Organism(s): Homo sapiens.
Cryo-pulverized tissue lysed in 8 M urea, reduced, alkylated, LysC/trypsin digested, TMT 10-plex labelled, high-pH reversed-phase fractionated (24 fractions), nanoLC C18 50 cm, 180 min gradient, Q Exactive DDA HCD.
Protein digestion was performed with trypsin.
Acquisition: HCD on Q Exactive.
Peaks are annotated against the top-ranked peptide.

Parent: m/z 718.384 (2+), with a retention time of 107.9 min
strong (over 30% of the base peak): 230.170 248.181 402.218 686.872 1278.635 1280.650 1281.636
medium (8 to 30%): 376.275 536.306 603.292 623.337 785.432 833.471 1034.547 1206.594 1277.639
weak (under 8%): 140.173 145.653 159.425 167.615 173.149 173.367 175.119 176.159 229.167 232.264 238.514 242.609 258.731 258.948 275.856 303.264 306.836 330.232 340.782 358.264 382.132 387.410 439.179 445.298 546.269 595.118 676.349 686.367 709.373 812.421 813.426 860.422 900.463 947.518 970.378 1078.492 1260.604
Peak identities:
376.275 y1 +K[+229.1629]
536.306 y2 +C[+57.0215]
623.337 y3 +S
833.471 y5 +PL
947.518 y7 +GG
1034.547 y8 +S
402.218 b2 +[+229.1629]-GD
546.269 b4 +SG
603.292 b5 +G
813.426 b7 +PL
900.463 b8 +S
358.264 y1-H2O
785.432 a7
709.373 precursor-H2O 2+
230.170 intact tag
Assignment: [+229.1629]-GDSGGPLSC[+57.0215]K[+229.1629] (prob. 0.99)
Cleavages seen: 7 of 9
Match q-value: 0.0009
Order not shown by the fragments: G1-D2, P6-L7